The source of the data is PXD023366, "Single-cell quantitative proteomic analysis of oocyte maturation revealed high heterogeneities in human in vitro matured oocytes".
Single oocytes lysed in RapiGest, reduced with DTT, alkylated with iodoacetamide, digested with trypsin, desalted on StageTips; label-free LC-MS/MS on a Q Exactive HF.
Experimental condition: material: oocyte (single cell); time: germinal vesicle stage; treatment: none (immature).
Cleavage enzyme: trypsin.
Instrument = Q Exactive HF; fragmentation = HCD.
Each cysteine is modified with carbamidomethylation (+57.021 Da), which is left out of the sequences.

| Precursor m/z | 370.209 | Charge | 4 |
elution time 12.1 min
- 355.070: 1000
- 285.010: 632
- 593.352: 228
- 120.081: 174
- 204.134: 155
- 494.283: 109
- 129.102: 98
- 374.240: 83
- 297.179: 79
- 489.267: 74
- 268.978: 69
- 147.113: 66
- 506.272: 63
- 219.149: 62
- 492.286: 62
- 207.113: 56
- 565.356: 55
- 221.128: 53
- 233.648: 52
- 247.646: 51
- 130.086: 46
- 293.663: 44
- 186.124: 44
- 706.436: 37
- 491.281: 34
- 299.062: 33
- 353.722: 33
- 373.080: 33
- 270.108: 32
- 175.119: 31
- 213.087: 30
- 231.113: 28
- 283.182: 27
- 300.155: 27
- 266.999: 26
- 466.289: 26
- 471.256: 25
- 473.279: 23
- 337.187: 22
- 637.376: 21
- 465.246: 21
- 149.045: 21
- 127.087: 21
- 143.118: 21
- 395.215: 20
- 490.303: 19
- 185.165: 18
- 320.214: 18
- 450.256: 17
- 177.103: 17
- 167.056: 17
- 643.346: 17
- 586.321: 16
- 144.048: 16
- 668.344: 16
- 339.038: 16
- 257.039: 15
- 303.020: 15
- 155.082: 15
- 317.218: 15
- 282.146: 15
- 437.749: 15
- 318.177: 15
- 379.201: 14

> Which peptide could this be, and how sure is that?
{"RHTVVLEGPDGIGK": 0.99}

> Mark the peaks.
ion	m/z
b5	593.352
y2	204.134
b4	494.283
y1-H2O	129.102
y4	374.240
b5++	297.179
y5	489.267
y1	147.113
a5	565.356
b4++	247.646
y1-NH3	130.086
y6++	293.663
y2-H2O	186.124
b6	706.436
b6++	353.722
int. GPD	270.108
int. LEG	300.155
a4	466.289
y5-H2O	471.256
b3	395.215
y7	643.346
y6	586.321
y3	317.218
int. LEG-H2O	282.146
b8-H2O++	437.749

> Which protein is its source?
NACHT, LRR and PYD domains-containing protein 9 (NLRP9, Q7RTR0), residues 145 to 158.